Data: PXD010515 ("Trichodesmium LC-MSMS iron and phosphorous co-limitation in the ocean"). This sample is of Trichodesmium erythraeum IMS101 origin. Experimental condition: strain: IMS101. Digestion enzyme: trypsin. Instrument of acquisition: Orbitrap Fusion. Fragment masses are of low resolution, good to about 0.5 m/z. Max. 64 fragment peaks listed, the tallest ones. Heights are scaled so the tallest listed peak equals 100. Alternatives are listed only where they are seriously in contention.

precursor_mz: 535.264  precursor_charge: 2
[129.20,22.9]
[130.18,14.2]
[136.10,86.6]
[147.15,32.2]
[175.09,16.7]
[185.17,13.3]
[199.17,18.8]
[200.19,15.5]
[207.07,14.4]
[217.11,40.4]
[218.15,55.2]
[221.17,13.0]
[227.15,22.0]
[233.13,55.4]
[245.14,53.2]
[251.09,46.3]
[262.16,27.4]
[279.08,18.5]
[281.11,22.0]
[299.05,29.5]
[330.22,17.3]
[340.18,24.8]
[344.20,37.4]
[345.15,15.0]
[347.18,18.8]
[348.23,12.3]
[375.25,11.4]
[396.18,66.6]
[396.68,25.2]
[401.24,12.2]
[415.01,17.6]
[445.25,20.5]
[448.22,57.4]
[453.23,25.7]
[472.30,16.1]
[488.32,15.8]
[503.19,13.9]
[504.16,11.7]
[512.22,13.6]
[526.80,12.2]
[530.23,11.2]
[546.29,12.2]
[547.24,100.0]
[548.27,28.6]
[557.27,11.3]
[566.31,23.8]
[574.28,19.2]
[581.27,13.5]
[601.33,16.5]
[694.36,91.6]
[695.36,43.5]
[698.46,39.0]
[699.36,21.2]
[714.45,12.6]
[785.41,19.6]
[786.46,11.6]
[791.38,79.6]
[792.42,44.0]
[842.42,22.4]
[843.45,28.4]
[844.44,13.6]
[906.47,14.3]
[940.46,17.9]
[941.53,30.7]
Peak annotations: 147.15 (y1 +K) | 218.15 (y2 +A) | 347.18 (y3 +E) | 448.22 (y4 +T) | 547.24 (y5 +V) | 694.36 (y6 +F) | 791.38 (y7 +P) | 396.18 (y7++) | 906.47 (y8 +D) | 279.08 (b2 +YD) | 530.23 (y5-NH3) | 251.09 (a2) | 548.27 (y5 13C) | 695.36 (y6 13C) | 792.42 (y7 13C)
Putative peptide: YDPFVTEAK
Posterior probability: 99%
Monoisotopic mass: 1068.5128 Da | Cleavages seen: 8 of 8 | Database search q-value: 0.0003 | Taxon: Trichodesmium erythraeum | Order taken from the database: none